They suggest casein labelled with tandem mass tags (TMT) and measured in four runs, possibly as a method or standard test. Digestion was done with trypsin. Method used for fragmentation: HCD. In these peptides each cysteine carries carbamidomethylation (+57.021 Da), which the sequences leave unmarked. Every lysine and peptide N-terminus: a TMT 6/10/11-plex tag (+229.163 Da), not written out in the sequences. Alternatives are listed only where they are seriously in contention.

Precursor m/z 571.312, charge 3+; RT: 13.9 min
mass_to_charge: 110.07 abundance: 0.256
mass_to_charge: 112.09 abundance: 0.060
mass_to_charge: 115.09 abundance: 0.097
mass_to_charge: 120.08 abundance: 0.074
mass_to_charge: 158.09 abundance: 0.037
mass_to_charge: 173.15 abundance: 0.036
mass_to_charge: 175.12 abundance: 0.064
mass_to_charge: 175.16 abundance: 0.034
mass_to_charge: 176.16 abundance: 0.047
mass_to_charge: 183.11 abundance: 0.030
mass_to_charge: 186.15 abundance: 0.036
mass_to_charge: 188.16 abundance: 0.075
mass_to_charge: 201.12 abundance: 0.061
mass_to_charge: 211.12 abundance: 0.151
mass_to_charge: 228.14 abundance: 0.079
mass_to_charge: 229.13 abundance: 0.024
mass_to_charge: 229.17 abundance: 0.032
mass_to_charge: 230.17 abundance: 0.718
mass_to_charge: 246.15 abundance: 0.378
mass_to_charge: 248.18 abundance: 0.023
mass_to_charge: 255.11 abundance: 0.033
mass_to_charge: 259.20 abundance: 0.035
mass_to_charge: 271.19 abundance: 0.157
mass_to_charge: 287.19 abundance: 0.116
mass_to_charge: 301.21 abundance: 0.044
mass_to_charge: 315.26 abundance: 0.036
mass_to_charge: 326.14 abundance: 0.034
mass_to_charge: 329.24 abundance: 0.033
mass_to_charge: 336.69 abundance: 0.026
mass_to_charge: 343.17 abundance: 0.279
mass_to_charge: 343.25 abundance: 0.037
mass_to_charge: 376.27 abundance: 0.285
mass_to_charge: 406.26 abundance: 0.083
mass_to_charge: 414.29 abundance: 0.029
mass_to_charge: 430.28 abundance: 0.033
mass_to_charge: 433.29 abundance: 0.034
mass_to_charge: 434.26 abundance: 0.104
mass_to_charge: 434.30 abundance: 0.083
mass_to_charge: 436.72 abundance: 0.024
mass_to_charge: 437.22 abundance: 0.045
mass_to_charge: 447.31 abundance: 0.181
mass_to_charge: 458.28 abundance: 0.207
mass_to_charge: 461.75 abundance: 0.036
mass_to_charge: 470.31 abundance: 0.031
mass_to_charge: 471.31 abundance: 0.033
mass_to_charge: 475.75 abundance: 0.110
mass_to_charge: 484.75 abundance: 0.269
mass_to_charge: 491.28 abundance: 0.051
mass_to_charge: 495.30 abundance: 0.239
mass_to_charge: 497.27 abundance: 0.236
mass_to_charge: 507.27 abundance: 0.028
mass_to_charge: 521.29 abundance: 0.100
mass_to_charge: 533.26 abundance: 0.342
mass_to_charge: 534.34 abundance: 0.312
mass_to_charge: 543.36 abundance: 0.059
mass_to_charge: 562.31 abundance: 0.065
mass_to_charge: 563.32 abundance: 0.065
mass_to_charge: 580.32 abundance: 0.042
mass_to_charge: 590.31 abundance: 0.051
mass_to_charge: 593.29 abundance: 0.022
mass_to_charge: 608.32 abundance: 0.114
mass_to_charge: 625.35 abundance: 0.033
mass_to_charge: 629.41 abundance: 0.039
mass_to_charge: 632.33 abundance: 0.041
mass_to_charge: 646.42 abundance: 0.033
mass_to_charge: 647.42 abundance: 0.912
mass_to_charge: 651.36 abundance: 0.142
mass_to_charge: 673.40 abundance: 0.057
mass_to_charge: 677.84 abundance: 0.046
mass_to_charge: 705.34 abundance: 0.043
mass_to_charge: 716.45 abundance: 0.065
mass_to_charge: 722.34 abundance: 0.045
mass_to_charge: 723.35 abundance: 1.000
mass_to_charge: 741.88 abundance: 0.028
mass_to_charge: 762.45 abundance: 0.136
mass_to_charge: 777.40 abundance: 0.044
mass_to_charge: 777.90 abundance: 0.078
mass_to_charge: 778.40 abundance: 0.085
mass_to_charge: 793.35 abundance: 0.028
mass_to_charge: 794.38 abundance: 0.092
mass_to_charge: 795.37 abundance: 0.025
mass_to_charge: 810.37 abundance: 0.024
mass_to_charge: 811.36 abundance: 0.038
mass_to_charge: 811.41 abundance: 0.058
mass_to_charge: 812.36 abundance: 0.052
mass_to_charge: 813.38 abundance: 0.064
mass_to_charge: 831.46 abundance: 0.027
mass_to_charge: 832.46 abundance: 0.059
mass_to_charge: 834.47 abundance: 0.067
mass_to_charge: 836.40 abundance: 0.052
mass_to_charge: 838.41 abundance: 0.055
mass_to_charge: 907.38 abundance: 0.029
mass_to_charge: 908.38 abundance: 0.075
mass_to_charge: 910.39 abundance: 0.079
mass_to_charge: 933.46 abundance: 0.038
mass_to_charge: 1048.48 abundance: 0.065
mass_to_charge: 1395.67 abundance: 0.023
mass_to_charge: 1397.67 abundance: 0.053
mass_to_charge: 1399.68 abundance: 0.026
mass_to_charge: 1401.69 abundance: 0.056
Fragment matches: y1 376.27; y2 447.31; y3 534.34; y4 647.42; y5 762.45; y7^2 495.30; b1 287.19; b2 434.26; b3 521.29; b4 608.32; b5 723.35; b6 794.38; b7^2 475.75; b8^2 533.26; y2-17 430.28; y4-18 629.41; b4-18 590.31; b5-18 705.34; b7-17 933.46; b8-17 1048.48; a1 259.20; a2 406.26; a4 580.32; int LS-18 183.11; int LS 201.12; int AR 228.14; int DAR 343.17; imm. R-17 112.09; imm. F 120.08; cleaved tag 230.17
Rank 1: GFSSDARDLSAK - near certain
PTMs: only the fixed ones
Molecular formula: C68[13C]8H124N18[15N]2O24
Monoisotopic mass: 1710.9306 Da
Bond coverage: 11 of 11
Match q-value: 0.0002
Precursor neutral mass: 1710.914 Da
Residues the ladder does not order: none